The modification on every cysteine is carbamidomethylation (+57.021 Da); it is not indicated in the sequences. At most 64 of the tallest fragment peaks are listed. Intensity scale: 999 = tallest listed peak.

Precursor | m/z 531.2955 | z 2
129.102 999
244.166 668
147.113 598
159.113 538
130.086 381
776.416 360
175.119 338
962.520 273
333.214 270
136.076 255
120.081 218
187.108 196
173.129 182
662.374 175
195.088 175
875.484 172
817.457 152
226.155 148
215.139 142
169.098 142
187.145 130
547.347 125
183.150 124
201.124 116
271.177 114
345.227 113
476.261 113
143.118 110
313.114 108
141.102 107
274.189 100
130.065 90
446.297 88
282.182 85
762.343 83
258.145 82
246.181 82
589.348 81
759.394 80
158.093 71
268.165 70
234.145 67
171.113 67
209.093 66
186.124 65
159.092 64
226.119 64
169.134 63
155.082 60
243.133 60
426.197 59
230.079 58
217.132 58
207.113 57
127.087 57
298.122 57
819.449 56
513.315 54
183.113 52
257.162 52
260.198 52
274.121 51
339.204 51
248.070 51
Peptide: VSVNDTISVK [very high, 99%]
Modified residues: none | Elemental formula: C45H80N12O17 | Mass error: +0.0 ppm | Matched intensity: 46% | Bonds covered: 9 of 9 | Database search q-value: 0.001 | Measured neutral mass: 1060.576 Da
Peak identities: 129.102 y1-H2O, 147.113 y1, 159.113 a2, 130.086 y1-NH3, 776.416 y7, 962.520 y9, 333.214 y3, 187.108 b2, 662.374 y6, 875.484 y8, 169.098 b2-H2O, 547.347 y5, 446.297 y4, 246.181 y2, 759.394 y7-NH3, 268.165 b3-H2O

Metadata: Sample details: organism: Clostridium kluyveri-dominated enrichment culture; material: cell pellet; medium: mineral medium. Digestion was done with trypsin. Mass spectrometer: Q Exactive. Fragmentation method: HCD.